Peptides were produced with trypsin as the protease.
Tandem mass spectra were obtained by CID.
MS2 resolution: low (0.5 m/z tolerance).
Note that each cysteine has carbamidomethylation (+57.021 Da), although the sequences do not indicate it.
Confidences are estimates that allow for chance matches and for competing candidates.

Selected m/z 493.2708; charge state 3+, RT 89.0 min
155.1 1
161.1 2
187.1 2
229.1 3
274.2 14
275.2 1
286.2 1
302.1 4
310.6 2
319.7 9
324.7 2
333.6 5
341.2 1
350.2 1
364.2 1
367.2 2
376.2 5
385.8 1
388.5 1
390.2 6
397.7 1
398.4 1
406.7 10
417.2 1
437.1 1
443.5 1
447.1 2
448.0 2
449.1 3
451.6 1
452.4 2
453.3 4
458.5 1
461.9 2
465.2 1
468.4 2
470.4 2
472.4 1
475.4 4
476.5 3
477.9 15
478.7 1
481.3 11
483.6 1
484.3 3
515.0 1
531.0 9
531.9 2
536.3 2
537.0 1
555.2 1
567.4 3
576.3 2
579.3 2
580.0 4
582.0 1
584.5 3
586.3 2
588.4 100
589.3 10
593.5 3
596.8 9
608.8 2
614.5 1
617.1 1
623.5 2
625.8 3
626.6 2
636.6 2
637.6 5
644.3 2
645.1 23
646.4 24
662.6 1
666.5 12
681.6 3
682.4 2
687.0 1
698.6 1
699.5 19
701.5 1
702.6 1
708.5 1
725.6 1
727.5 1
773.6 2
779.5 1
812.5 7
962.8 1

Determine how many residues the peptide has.
Its length is 13 residues.

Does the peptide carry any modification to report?
Yes, it bears a heavy SILAC label on R4 and a heavy SILAC label on K13.

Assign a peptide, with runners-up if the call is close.
DAVR[Label:13C(6)15N(4)]DVLDNTTLK[Label:13C(6)15N(2)] (confidence 0.99)

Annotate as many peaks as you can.
187.1: b2, 390.2: b7 2+, 406.7: y7 2+, 453.3: y4-NH3, 584.5: y5, 596.8: y10 2+ or b11-H2O 2+, 637.6: y11-H2O 2+, 646.4: y11 2+, 666.5: b6, 699.5: y6, 812.5: y7